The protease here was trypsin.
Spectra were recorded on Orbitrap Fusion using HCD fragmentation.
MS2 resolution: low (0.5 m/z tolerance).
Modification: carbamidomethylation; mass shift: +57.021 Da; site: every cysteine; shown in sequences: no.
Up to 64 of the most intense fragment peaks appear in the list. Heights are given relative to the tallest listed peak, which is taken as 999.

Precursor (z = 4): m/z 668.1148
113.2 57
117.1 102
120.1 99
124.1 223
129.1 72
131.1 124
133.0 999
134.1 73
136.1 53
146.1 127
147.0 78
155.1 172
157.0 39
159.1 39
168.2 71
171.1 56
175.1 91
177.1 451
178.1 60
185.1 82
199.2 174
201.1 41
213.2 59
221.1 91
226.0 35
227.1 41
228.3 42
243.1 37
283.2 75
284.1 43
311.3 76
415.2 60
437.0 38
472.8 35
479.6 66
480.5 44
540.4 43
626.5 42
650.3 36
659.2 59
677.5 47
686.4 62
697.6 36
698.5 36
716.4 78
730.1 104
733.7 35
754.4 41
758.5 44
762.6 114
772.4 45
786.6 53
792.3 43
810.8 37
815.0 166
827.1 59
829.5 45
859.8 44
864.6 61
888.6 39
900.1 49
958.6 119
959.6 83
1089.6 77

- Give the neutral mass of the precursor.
  Taking the proton mass 1.00728 off the m/z and then multiplying by 4 gives 2668.430 Da.

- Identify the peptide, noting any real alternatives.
  IVAPEVYVAVGISGAIQHLAGM[+15.9949]KDSK - very strong

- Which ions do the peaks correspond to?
  815.0 y16++; 730.1 y14++; 175.1 y3++; 185.1 a2; 129.1 y1-H2O; 686.4 y13++; 864.6 y17++; 213.2 b2; 786.6 y15++; 136.1 Y immonium; 900.1 y18++; 772.4 b7; 754.4 b7-H2O